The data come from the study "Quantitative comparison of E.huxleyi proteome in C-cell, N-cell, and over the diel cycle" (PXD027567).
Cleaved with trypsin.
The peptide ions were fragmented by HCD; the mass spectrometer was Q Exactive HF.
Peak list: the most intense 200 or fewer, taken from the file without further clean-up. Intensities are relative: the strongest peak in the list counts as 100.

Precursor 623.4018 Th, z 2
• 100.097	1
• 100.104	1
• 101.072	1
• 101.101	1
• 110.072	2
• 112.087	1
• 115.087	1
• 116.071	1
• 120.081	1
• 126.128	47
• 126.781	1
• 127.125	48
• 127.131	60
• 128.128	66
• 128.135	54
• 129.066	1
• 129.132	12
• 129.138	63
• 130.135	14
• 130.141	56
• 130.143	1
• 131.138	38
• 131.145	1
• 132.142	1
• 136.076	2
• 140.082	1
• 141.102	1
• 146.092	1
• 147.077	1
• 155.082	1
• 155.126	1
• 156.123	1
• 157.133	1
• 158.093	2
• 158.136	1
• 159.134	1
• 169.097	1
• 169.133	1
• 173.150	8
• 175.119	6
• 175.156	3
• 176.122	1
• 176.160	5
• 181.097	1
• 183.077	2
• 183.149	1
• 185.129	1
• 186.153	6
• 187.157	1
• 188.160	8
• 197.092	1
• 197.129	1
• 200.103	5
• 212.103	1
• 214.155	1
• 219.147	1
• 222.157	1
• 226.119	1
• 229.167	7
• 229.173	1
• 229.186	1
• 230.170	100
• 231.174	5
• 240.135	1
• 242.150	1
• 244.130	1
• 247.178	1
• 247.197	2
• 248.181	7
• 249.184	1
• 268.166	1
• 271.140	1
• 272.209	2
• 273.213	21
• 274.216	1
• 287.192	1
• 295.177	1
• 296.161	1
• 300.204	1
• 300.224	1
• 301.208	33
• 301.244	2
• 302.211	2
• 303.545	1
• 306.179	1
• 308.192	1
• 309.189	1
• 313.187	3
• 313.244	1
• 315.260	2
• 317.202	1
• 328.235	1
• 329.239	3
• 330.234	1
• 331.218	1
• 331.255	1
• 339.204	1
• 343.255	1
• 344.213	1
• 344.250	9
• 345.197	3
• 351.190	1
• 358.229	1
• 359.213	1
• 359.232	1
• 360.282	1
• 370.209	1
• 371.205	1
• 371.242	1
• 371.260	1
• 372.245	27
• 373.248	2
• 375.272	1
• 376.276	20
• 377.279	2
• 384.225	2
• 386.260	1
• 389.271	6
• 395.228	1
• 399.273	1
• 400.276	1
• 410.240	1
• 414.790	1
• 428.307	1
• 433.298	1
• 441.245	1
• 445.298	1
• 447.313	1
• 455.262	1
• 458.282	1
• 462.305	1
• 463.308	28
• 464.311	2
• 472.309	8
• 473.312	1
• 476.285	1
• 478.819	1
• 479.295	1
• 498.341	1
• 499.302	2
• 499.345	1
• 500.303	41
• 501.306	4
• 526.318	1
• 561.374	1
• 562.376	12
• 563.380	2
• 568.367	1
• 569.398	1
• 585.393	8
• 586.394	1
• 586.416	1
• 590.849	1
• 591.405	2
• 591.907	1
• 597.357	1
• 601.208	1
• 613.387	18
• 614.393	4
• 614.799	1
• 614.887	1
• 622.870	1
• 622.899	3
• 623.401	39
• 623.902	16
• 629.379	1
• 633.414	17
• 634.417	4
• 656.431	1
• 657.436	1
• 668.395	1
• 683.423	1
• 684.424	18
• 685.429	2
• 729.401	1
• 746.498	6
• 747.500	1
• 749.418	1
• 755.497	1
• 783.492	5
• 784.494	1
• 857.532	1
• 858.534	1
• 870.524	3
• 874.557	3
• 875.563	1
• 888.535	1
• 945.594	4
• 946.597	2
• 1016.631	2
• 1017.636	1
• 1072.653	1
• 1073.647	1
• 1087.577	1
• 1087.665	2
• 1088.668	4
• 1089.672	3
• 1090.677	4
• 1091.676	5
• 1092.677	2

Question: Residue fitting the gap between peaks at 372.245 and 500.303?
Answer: The gap is 128.058, which matches glutamine (Q), residue mass 128.059.

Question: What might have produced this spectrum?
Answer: [TMT6plex]-AAQIAVSK[TMT6plex]
Conf.: 99%

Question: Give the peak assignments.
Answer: 101.072 immonium Q, 126.128 reporter ion, 127.125 reporter ion, 127.131 reporter ion, 128.128 reporter ion, 128.135 reporter ion, 129.132 reporter ion, 129.138 reporter ion, 130.135 reporter ion, 130.141 reporter ion, 130.143 reporter ion, 131.138 reporter ion, 131.145 reporter ion, 132.142 reporter ion isotope, 157.133 int IA-CO, 185.129 int IA, 200.103 int AQ, 214.155 int QI-CO, 230.170 intact tag, 231.174 intact tag isotope, 242.150 int QI, 273.213 a1+, 274.216 a1+ isotope, 301.208 b1+, 302.211 b1+ isotope, 313.187 int AQI, 344.250 a2+, 372.245 b2+, 373.248 b2+ isotope, 376.276 y1+, 377.279 y1+ isotope, 384.225 int AQIA, 445.298 y2-H2O+, 463.308 y2+, 464.311 y2+ isotope, 472.309 a3+, 473.312 a3+ isotope, 500.303 b3+, 501.306 b3+ isotope, 562.376 y3+, 563.380 y3+ isotope, 585.393 a4+, 586.394 a4+ isotope, 613.387 b4+, 614.393 b4+ isotope, 614.887 parent-NH3++, 623.401 parent++, 623.902 parent++ isotope, 633.414 y4+, 634.417 y4+ isotope, 656.431 a5+, 657.436 a5+ isotope, 684.424 b5+, 685.429 b5+ isotope, 746.498 y5+, 747.500 y5+ isotope, 755.497 a6+, 783.492 b6+, 784.494 b6+ isotope, 857.532 y6-NH3+, 858.534 y6-NH3+ isotope, 870.524 b7+, 874.557 y6+, 875.563 y6+ isotope, 945.594 y7+, 946.597 y7+ isotope

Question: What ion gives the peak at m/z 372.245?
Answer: The signal at m/z 372.245 corresponds to b2+, namely the first 2 residues (AA), charge 1+.

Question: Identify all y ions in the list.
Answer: y1, y2, y3, y4, y5, y6 and y7.